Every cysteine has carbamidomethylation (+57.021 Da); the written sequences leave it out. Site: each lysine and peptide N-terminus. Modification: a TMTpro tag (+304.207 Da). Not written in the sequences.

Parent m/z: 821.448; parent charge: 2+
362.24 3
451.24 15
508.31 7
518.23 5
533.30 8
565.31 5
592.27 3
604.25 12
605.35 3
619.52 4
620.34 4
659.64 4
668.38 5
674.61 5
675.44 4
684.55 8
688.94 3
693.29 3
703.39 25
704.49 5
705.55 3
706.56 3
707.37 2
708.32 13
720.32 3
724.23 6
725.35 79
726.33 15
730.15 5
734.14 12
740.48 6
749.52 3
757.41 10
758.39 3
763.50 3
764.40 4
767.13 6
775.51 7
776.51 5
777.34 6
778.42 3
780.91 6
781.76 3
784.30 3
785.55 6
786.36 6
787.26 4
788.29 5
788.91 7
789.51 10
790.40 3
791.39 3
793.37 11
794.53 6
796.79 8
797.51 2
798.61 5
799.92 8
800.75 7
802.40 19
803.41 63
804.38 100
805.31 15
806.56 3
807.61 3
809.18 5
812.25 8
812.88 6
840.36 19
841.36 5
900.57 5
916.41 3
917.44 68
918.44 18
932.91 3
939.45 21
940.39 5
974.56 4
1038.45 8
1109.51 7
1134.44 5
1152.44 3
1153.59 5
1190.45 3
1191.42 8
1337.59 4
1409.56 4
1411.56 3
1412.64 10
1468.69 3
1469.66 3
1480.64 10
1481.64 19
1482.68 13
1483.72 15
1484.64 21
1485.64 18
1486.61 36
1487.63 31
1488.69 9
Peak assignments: 451.24 y1+, 508.31 y2+, 668.38 y3+, 725.35 y4+, 840.36 y5+, 939.45 y6+, 1038.45 y7+, 1109.51 y8+, 362.24 b1+, 533.30 b3+, 604.25 b4+, 703.39 b5+, 802.40 b6+, 917.44 b7+, 974.56 b8+, 1134.44 b9+, 1191.42 b10+, 708.32 y4-NH3+, 605.35 b4+ M+1, 704.49 b5+ M+1, 726.33 y4+ M+1, 841.36 y5+ M+1, 918.44 b7+ M+1, 940.39 y6+ M+1
Sequence: GGNAVVDGCGK
Chance of being right: 0.99
Could also be: none in contention
Modified residues: only the fixed ones
Calculated mass: 1640.8801 Da
Intensity explained: 36%
Protein: Glutamate--cysteine ligase catalytic subunit (GCLC, P48506)
Position in protein: 493-503
Species: Homo sapiens
Observed mass: 1640.881 Da
Residues whose order the peaks leave open: G2-N3

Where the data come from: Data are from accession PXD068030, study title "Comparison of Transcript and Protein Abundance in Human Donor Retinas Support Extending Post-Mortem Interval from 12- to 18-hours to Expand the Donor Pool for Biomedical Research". Sample from Homo sapiens. Experimental condition: material: retina (macular punch inferior to fovea); mixed in multiplex: post-mortem interval 12 h and 18 h, 7 donors; fraction: high pH fraction 23% acetonitrile. Digestion was done with trypsin. Data were collected with CID fragmentation on Orbitrap Eclipse. Fragment masses are of low resolution, good to about 0.5 m/z.